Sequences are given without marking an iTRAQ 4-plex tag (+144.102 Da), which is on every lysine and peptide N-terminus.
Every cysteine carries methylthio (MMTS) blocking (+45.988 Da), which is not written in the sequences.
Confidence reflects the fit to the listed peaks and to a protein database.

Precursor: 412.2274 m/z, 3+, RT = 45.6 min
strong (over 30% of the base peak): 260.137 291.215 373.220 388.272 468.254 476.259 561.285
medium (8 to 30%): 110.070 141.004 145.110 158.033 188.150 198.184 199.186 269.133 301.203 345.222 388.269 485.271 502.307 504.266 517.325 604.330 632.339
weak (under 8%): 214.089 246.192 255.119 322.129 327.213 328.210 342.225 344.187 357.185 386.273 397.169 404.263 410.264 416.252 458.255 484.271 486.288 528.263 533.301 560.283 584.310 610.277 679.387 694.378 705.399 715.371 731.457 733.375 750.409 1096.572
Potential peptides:
* DLMGATNPK | 99%
Chemical formula: C47[13C]6H91N13[15N]2O16S; Mass error: -2.2 ppm; Share of listed intensity explained: 47%; Bonds covered: 7 of 8; Order not shown by the fragments: A5-T6
Labelled peaks: 145.110 cleaved tag, 260.137 b1, 291.215 y1, 345.222 a2, 373.220 b2, 388.269 y2, 476.259 a3, 502.307 y3, 504.266 b3, 561.285 b4, 733.375 b6

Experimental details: Organism: Acidithiobacillus ferrooxidans ATCC 53993. Conditions of this sample: strain: ATCC 53993; material: cells; itraq mix: control (114), adapted to 100 mM CdSO4 (115), 60 min shock in 75 mM CdSO4 (116). Proteolysis: trypsin. Instrument = TripleTOF 5600.